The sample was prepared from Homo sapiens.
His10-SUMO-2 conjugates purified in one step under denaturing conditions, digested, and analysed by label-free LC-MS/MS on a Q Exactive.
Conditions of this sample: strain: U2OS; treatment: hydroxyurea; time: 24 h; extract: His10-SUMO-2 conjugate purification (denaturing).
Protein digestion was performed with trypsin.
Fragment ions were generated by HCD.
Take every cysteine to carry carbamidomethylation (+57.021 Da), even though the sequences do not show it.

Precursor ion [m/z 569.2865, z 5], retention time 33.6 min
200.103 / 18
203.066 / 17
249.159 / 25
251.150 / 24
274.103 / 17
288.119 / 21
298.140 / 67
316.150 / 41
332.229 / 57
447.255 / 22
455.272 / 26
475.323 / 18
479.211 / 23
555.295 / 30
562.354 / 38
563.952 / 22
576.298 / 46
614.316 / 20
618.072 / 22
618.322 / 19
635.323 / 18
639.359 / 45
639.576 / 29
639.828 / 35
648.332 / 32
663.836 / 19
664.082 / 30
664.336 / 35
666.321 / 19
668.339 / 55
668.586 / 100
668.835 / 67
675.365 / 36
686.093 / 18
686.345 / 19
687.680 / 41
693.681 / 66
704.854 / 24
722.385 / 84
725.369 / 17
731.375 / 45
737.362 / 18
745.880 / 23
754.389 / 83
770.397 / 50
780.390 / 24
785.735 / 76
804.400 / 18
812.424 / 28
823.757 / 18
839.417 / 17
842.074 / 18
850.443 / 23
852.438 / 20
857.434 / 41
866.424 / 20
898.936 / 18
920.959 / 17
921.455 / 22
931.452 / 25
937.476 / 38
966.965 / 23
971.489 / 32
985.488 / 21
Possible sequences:
#1 TADSLYLHTMERPHLHQHVEDGKK [99%]
Modifications: none | Formula: C123H192N38O38S | Monoisotopic mass: 2841.3980 Da | Bond coverage: 12 of 23 | Protein match: Leucine-rich repeat and calponin homology domain-containing protein 1 (LRCH1, Q9Y2L9) | Protein positions: 296-319 | Species: Homo sapiens | Observed mass: 2841.396 Da
Labelled peaks:
332.23 y3
447.26 y4
576.30 y5
675.37 y6
812.42 y7
664.34 y11²⁺
920.96 y15²⁺
614.32 y15³⁺
971.49 y16²⁺
693.68 y17³⁺
731.38 y18³⁺
785.74 y19³⁺
852.44 y21³⁺
288.12 b3
274.10 internal-ADS
298.14 internal-DSL-H2O
316.15 internal-DSL
479.21 internal-DSLY
921.46 y15²⁺ isotope